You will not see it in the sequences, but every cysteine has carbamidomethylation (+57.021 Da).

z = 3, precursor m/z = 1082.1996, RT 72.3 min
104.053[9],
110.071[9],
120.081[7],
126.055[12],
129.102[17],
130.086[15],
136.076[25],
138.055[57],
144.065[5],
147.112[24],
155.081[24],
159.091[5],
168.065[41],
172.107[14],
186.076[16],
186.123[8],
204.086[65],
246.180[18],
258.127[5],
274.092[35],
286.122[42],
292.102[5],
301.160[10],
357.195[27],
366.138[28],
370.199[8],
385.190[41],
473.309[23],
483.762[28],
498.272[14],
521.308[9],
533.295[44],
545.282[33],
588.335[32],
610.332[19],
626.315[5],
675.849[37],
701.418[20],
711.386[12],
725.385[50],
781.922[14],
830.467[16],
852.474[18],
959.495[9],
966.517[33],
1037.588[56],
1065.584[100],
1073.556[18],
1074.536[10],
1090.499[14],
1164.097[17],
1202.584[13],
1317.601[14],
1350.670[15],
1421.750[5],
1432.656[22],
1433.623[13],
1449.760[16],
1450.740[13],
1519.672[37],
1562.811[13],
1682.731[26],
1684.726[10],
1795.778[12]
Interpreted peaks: y1 +K = 147.112; y2 +V = 246.180; y4 +NI = 473.309; y5 +D = 588.335; y6 +I = 701.418; y7 +E = 830.467; y8 +E = 959.495; y9 +N = 1073.556; y10 +E = 1202.584; y11 +D = 1317.601; y12 +D = 1432.656; y13 +S = 1519.672; y14 +Y = 1682.731; y19^2 = 1090.499; y24^2 = 1350.670; b3 +SGR = 301.160; b5 +PF = 545.282; b7^2 +PP = 370.199; b8 +I = 852.474; b9 +N = 966.517; b9^2 = 483.762; b10 +V = 1065.584; b10^2 = 533.295; b12^2 +PG = 610.332; b13^2 +M = 675.849; b14 +V = 1449.760; b14^2 = 725.385; b15^2 +L = 781.922; y1-H2O = 129.102; y1-NH3 = 130.086; a10 = 1037.588; PG internal = 155.081; PGM internal = 286.122; VPGM internal = 385.190; PGMVL internal = 498.272; PPINV internal = 521.308; imm(M) = 104.053; imm(F) = 120.081; imm(Y) = 136.076
Peptide candidates:
1. SGRPFPPINVPGMVLYSDDENEEIDNIVK, 99%
PTMs: none
Formula: C143H222N36O48S
Precursor error: +0.4 ppm
Intensity explained: 69%
Backbone bonds with an ion: 22 of 28
From protein: Fibrous sheath-interacting protein 2 (FSIP2, Q5CZC0)
Species: Homo sapiens
Neutral mass: 3243.577 Da
Residues the ladder does not order: S1-R3, P4-F5, P11-G12, N26-I27

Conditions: Species of origin: Homo sapiens. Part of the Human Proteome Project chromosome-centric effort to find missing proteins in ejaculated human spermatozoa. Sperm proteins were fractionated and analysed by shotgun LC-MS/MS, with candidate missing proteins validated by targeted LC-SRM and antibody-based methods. Recorded for this sample: material: ejaculated spermatozoa. The proteins had been digested by trypsin. The fragmentation method was HCD.